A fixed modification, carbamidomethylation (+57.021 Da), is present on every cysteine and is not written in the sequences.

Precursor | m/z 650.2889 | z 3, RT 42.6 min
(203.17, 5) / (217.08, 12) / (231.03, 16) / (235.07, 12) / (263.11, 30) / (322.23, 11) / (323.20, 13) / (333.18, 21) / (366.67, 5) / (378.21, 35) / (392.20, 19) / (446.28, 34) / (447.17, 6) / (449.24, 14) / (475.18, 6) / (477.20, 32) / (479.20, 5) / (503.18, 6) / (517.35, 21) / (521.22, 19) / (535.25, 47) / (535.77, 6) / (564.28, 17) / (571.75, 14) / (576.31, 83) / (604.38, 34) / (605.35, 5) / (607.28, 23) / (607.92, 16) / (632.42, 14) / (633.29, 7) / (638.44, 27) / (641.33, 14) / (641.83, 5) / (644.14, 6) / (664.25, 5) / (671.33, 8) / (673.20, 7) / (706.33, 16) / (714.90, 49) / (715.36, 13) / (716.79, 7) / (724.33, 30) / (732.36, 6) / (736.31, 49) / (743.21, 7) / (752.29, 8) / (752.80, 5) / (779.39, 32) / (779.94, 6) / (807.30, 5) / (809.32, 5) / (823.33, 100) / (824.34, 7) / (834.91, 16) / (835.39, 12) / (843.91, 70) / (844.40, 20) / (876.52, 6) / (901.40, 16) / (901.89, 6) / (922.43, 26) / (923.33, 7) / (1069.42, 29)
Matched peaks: 333.18 = y3 +SAR, 446.28 = y4 +L, 517.35 = y5 +A, 604.38 = y6 +S, 732.36 = y7 +Q, 366.67 = y7(2+), 876.52 = y9 +GS, 571.75 = y11(2+) +HE, 607.28 = y12(2+) +A, 671.33 = y13(2+) +Q, 714.90 = y14(2+) +S, 477.20 = y14(3+), 779.39 = y15(2+) +E, 843.91 = y16(2+) +E, 901.40 = y17(2+) +D, 263.11 = b2 +FD, 392.20 = b3 +E, 521.22 = b4 +E, 736.31 = b6 +SQ, 807.30 = b7 +A, 673.20 = b12(2+), 716.79 = b13(2+) +S, 752.29 = b14(2+) +A, 834.91 = y16-H2O(2+), 664.25 = b12-H2O(2+), 235.07 = a2, 706.33 = y14-NH3(2+) or y14-H2O(2+), 447.17 = y4 13C, 605.35 = y6 13C
Matches:
- FDEESQAHEGSQSALSAR, 0.99
PTMs: none | Precursor mass error: -5.6 ppm | Cleavages seen: 13 of 17 | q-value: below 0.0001 | From protein: Sey1/RHD3-like three-helix bundle domain-containing protein (AB1Y20_020483, A0AB34JUQ3)

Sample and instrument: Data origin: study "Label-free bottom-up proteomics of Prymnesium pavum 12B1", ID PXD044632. Species sampled: Prymnesium parvum. Lyophilized cells lysed in urea/SDS buffer, sonicated, reduced (DTT), alkylated (IAA), trypsin digested; nanoLC C18 (150 mm) 183-min gradient, Orbitrap Fusion positive mode, data-dependent HCD with ion-trap MS2. Experimental condition: strain: 12B1; material: lyophilized cell pellet; extract: tryptic peptides (urea/SDS lysate). Protein digestion was performed with trypsin. For these measurements the instrument was Orbitrap Fusion and fragmentation was done by CID. Fragments were measured at unit resolution, so match them within 0.5 m/z.